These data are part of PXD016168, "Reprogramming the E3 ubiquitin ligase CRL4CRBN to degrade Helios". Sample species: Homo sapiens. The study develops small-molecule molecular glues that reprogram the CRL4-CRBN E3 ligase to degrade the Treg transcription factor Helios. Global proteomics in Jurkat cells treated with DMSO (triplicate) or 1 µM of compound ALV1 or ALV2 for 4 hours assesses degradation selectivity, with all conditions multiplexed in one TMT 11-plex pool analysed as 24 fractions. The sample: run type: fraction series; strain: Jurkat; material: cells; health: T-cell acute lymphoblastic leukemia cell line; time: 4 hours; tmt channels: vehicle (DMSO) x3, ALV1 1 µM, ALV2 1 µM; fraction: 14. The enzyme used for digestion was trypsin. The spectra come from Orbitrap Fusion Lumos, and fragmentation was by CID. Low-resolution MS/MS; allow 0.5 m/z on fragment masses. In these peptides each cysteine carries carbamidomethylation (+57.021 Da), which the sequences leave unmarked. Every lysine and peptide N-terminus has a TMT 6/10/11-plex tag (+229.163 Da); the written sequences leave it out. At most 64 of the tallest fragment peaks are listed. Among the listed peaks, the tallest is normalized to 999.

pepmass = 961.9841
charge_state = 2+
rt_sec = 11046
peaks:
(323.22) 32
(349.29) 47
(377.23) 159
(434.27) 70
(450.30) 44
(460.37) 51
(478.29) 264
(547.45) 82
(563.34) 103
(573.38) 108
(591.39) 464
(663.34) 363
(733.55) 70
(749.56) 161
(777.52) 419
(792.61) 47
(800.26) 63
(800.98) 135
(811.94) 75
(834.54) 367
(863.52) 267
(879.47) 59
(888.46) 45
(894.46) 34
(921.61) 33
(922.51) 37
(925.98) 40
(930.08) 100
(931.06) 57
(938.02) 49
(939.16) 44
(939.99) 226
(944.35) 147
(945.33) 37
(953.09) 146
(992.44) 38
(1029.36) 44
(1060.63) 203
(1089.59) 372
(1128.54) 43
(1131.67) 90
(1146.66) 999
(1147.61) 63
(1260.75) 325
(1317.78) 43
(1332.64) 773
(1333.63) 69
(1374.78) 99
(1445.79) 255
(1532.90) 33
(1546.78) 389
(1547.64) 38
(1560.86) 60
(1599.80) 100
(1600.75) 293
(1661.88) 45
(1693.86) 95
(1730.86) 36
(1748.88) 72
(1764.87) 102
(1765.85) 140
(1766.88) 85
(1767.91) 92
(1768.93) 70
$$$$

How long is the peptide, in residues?
Residues: 15.

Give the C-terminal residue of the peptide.
That is arginine (R).

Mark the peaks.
[(663.34, "y6"), (863.52, "y8"), (992.44, "y9"), (1089.59, "y10"), (1146.66, "y11"), (1332.64, "y12"), (1445.79, "y13"), (1546.78, "y14"), (377.23, "b1"), (478.29, "b2"), (591.39, "b3"), (777.52, "b4"), (834.54, "b5"), (1060.63, "b7"), (1131.67, "b8"), (1260.75, "b9"), (1317.78, "b10"), (1374.78, "b11"), (1560.86, "b12"), (1661.88, "b13"), (1748.88, "b14"), (1128.54, "y11-H2O"), (460.37, "b2-H2O"), (573.38, "b3-H2O"), (1730.86, "b14-H2O"), (349.29, "a1"), (450.30, "a2"), (563.34, "a3"), (749.56, "a4"), (1532.90, "a12"), (953.09, "parent-H2O 2+"), (1147.61, "y11 iso1"), (1333.63, "y12 iso1"), (1547.64, "y14 iso1")]

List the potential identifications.
FTLWGPEAEGGWTSR, 0.99

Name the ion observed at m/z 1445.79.
That peak, m/z 1445.79, is y13: the last 13 residues (LWGPEAEGGWTSR), charge 1+.

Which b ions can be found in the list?
b1, b2, b3, b4, b5, b7, b8, b9, b10, b11, b12, b13 and b14.